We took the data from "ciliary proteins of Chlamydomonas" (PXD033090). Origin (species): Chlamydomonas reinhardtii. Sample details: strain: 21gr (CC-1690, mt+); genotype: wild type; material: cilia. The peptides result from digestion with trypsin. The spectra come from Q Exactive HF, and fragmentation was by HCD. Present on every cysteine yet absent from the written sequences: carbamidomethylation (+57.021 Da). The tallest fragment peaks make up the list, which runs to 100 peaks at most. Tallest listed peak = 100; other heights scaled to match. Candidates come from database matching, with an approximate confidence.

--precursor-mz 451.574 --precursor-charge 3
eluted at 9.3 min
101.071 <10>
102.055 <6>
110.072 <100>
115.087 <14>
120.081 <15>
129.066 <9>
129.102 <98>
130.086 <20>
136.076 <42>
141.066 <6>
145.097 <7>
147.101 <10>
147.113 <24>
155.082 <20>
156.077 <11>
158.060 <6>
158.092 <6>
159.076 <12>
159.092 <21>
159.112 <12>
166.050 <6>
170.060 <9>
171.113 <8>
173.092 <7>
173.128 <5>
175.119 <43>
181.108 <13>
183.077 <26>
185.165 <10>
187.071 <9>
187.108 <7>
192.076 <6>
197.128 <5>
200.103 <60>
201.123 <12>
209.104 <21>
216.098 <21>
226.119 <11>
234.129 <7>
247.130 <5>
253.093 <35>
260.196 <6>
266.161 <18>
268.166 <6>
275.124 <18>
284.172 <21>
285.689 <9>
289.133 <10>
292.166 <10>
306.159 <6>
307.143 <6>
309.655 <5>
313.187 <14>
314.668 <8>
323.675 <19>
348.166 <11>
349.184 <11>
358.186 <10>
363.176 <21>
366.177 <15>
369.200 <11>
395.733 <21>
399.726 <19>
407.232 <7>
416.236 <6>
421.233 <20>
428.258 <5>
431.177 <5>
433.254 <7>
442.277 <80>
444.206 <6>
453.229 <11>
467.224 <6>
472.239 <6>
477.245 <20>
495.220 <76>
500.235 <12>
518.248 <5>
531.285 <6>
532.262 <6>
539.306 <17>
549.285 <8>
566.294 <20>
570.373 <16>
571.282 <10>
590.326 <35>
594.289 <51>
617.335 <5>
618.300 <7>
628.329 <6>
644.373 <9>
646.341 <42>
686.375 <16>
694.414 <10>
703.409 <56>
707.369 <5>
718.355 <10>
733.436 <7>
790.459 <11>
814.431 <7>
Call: HDLEVLPQHHK
Estimated probability: 0.99
Next best: nothing close
Modifications: none
Theoretical neutral mass: 1351.6997 Da
Explained intensity: 38%
Bonds covered: 9 of 10
Species: Chlamydomonas reinhardtii
Measured neutral mass: 1351.700 Da
Identified fragments:
110.072	H immonium
129.102	y1-H2O
495.220	b4
594.289	b5
646.341	y5
253.093	b2
147.113	y1
284.172	y2
363.176	internal PQH
130.086	y1-NH3
421.233	y3
566.294	a5
323.675	y5++
266.161	y2-H2O
366.177	b3
500.235	internal PQHH
348.166	b3-H2O
101.071	Q immonium
549.285	y4
532.262	y4-NH3
467.224	a4
102.055	E immonium
707.369	b6